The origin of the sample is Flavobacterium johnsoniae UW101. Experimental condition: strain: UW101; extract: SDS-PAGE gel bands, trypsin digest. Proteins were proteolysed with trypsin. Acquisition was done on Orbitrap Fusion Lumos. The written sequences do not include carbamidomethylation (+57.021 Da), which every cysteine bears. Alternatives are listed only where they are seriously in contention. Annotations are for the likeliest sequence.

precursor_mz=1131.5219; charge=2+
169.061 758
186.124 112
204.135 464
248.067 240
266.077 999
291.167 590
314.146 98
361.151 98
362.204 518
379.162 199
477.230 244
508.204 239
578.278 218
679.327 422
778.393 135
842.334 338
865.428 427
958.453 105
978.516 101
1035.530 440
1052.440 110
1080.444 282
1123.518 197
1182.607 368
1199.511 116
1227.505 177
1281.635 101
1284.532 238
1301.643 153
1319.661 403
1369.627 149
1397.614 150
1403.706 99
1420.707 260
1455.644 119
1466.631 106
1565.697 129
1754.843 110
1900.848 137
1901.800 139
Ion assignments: y2-18 186.124; y2 204.135; b2-18 248.067; b2 266.077; y3 291.167; b3-18 361.151; y4 362.204; b3 379.162; y5 477.230; b4 508.204; y6 578.278; y7 679.327; y8 778.393; b7 842.334; y9 865.428; y10 978.516; y11 1035.530; a9 1052.440; b9 1080.444; y12 1182.607; a10 1199.511; b10 1227.505; b11 1284.532; y13-18 1301.643; y13 1319.661; b12 1397.614; y14-17 1403.706; y14 1420.707; b13-18 1466.631; b14-18 1565.697; y17 1754.843; b17 1900.848
Sequence: ENIEGNYTHFGISVTTDASGK with a sodium ion in place of a proton (+21.982 Da); the site is not settled
Certainty: 0.90
Protein: Allergen V5/Tpx-1 family protein (Fjoh_4541, A5FB75)
Protein's organism: Flavobacterium johnsoniae
Observed mass: 2261.029 Da